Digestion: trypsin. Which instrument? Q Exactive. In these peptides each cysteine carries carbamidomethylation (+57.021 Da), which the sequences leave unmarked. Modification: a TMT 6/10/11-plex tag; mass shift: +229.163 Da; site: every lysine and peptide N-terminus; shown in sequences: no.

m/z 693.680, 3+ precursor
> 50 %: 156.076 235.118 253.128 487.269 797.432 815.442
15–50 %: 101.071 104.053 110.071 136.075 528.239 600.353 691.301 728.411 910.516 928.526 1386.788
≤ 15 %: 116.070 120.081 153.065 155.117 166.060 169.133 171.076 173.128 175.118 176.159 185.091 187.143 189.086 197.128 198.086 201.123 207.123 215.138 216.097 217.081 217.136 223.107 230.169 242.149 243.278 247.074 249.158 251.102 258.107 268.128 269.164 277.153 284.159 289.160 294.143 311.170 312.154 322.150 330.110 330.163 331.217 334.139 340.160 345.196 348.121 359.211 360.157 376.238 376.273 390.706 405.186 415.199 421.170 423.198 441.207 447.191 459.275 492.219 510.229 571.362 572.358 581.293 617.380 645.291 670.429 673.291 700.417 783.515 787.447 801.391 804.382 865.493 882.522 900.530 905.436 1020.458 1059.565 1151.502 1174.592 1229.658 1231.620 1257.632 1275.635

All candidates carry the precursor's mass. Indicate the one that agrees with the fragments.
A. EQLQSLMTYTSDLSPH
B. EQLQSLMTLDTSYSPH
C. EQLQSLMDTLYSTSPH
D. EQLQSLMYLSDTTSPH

C, sequence EQLQSLMDTLYSTSPH.

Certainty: very high, 99%
Interpreted peaks: immonium Q = 101.07 | immonium M = 104.05 | immonium H = 110.07 | immonium Y = 136.08 | y1 = 156.08 | internal ST-H2O = 171.08 | internal SL-CO = 173.13 | internal SP = 185.09 | internal TL-CO = 187.14 | internal ST = 189.09 | internal TL-H2O = 197.13 | internal QS-H2O = 198.09 | internal SL = 201.12 | internal TL = 215.14 | internal QS = 216.10 | internal DT = 217.08 | internal YS-CO = 223.11 | cleaved tag = 230.17 | y2-H2O = 235.12 | internal QL = 242.15 | internal MD = 247.07 | internal LY-CO = 249.16 | internal YS = 251.10 | y2 = 253.13 | internal LY = 277.15 | internal DTL-H2O = 312.15 | y3-H2O = 322.15 | internal MDT-H2O = 330.11 | internal DTL = 330.16 | a1 = 331.22 | y3 = 340.16 | internal MDT = 348.12 | b1 = 359.21 | internal LMD = 360.16 | y4-H2O = 423.20 | y4 = 441.21 | internal SLMD = 447.19 | a2 = 459.28 | b2 = 487.27 | y5-H2O = 510.23 | y5 = 528.24 | a3 = 572.36 | b3 = 600.35 | y6-H2O = 673.29 | y6 = 691.30 | a4 = 700.42 | b4 = 728.41 | a5 = 787.45 | b5-H2O = 797.43 | y7 = 804.38 | b5 = 815.44 | a6 = 900.53 | y8 = 905.44 | b6-H2O = 910.52 | b6 = 928.53 | y9 = 1020.46 | b7 = 1059.57 | y10 = 1151.50 | b8 = 1174.59 | b9-H2O = 1257.63 | b9 = 1275.64